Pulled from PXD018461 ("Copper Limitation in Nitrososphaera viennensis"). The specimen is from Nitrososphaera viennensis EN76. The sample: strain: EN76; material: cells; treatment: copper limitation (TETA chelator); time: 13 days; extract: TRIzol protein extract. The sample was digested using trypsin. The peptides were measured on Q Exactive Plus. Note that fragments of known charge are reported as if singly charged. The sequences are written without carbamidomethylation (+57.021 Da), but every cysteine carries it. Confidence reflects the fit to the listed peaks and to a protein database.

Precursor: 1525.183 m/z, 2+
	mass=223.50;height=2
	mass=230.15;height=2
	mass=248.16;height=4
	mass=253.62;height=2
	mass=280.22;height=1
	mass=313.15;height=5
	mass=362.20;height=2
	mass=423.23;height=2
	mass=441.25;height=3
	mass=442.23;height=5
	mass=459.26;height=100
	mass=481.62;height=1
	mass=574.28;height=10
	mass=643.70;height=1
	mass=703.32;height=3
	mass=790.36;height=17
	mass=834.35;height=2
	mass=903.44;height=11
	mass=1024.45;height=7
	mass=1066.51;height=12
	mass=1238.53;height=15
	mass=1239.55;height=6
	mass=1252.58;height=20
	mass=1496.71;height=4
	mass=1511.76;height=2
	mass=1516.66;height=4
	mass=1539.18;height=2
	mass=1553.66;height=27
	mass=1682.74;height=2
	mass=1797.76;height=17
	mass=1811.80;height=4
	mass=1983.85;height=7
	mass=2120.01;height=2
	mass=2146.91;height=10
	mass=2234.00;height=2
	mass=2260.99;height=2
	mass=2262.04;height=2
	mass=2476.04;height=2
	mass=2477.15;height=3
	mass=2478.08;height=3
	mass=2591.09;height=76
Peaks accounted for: 230.15 (y2-H2O) | 248.16 (y2) | 313.15 (int PNT) | 362.20 (y3) | 441.25 (y4-H2O) | 442.23 (y4-NH3) | 459.26 (y4) | 574.28 (y5) | 703.32 (y6) | 790.36 (y7) | 834.35 (b15-NH3++) | 903.44 (y8) | 1024.45 (b9) | 1066.51 (y9) | 1238.53 (b11) | 1252.58 (y10) | 1496.71 (y12) | 1516.66 (prec-NH3++) | 1553.66 (b14) | 1797.76 (b16) | 1811.80 (y15) | 1983.85 (b17) | 2146.91 (b18) | 2476.04 (b21) | 2591.09 (b22)
Suggested sequence: MISYGNRSDVDEADMIWYLSEDPNTK
Probability correct: 90%
PTMs: none
Monoisotopic mass: 3048.3481 Da
Share of listed intensity explained: 91%
Bonds covered: 12 of 25
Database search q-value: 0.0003
Taxon: Nitrososphaera viennensis
Precursor neutral mass: 3048.351 Da
Order not fixed by the main ion series: M1-D9, V10-D11, E12-D14, M15-I16, T25-K26